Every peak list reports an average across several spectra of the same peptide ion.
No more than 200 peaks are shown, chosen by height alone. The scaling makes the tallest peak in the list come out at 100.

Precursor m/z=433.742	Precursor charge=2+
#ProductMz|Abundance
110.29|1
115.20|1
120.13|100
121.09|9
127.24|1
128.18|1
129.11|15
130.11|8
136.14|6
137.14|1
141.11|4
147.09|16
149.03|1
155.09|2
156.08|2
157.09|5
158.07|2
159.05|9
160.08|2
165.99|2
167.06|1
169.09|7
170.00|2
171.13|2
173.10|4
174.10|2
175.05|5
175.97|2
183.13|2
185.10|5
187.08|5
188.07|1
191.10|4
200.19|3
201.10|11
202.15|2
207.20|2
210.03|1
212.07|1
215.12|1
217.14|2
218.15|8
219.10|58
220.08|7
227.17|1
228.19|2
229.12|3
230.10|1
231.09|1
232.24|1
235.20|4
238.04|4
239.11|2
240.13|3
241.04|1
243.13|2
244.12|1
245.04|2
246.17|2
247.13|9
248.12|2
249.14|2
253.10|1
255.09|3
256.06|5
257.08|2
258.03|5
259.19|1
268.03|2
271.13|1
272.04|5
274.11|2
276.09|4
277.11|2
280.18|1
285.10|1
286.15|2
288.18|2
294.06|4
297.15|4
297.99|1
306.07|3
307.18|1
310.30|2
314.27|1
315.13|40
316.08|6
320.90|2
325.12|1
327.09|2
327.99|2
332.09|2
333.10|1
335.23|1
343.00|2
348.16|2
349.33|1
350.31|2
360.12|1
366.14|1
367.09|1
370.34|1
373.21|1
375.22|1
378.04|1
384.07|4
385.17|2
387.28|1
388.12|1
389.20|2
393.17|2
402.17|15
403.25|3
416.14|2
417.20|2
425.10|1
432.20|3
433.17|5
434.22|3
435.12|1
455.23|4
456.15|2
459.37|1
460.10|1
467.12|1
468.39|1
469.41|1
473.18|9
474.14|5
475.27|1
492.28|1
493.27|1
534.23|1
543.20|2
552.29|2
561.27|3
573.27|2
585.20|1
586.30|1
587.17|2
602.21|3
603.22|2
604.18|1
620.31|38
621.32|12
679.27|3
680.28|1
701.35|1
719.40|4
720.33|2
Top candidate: FVFASPAK
ID confidence: 0.99
Modified residues: none
Formula: C43H63N9O10
Calculated monoisotopic mass: 865.4698 Da
Bond coverage: 7 of 7
Annotated peaks:
- y1, 147.09
- y2, 218.15
- y3, 315.13
- y4, 402.17
- y5, 473.18
- y6, 620.31
- y7, 719.40
- b2, 247.13
- y1-H2O, 129.11
- y2-NH3, 201.10
- y3-H2O, 297.15
- y5-H2O, 455.23
- b2-H2O, 229.12
- a2, 219.10
- y4 M+1, 403.25
- y6 M+1, 621.32

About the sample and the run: Origin (species): Zea mays. The fragments were produced by HCD. The fragment scans are low resolution (about ±0.5 m/z).